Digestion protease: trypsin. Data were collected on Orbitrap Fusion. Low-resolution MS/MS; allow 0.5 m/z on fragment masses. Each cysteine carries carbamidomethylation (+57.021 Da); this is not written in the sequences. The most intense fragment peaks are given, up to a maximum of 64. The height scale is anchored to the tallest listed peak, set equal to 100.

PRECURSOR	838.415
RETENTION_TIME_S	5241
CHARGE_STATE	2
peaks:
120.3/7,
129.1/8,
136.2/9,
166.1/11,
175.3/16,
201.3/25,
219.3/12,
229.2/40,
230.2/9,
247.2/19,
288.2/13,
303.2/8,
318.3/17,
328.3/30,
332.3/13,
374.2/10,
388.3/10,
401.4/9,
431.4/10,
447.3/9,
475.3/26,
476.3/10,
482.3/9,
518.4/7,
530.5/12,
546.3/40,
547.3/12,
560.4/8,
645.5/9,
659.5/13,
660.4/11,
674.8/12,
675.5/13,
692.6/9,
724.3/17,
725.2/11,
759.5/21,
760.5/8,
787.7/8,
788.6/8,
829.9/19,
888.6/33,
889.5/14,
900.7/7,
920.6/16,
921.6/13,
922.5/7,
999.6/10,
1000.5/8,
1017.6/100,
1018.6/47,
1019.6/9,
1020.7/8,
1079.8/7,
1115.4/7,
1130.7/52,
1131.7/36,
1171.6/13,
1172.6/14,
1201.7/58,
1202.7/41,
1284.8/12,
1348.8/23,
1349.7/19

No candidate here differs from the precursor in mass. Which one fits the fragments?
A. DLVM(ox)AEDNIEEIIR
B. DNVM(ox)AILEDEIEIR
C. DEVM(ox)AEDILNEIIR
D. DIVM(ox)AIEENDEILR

Final answer: D, DIVM(ox)AIEENDEILR.

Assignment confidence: 99%
Fragment annotation: 175.3: y1; 288.2: y2; 401.4: y3; 530.5: y4; 645.5: y5; 759.5: y6; 888.6: y7; 1017.6: y8; 1130.7: y9; 1201.7: y10; 1348.8: y11; 229.2: b2; 328.3: b3; 475.3: b4; 546.3: b5; 659.5: b6; 999.6: y8-H2O; 201.3: a2; 447.3: a4; 518.4: a5; 476.3: b4 13C; 547.3: b5 13C; 889.5: y7 13C; 1018.6: y8 13C; 1131.7: y9 13C; 1202.7: y10 13C; 1349.7: y11 13C